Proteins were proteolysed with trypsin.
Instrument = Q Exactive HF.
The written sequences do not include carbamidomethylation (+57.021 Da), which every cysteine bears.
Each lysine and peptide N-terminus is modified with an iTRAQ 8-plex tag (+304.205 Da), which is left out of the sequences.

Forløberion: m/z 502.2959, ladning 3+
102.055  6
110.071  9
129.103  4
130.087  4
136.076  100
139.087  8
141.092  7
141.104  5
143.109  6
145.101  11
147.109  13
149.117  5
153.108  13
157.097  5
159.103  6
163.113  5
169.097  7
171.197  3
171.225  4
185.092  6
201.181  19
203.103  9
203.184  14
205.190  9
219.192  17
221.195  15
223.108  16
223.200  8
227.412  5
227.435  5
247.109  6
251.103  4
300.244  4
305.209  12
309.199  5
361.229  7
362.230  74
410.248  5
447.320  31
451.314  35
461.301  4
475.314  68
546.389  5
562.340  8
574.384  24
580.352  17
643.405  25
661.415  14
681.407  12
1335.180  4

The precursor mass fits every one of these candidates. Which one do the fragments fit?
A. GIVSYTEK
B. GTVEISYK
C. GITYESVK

A. Tally of matched b and y ions: 7 for A, 3 for B and 3 for C.

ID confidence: confident, 99%
Fragment assignments:
* 136.076 = imm Y
* 362.230 = b1
* 475.314 = b2
* 451.314 = y1
* 447.320 = a2
* 643.405 = b4-H2O
* 574.384 = b3
* 580.352 = y2
* 223.108 = internal SY-CO
* 661.415 = b4
* 305.209 = tag ion
* 681.407 = y3
* 562.340 = y2-H2O
* 102.055 = imm E
* 546.389 = a3
* 251.103 = internal SY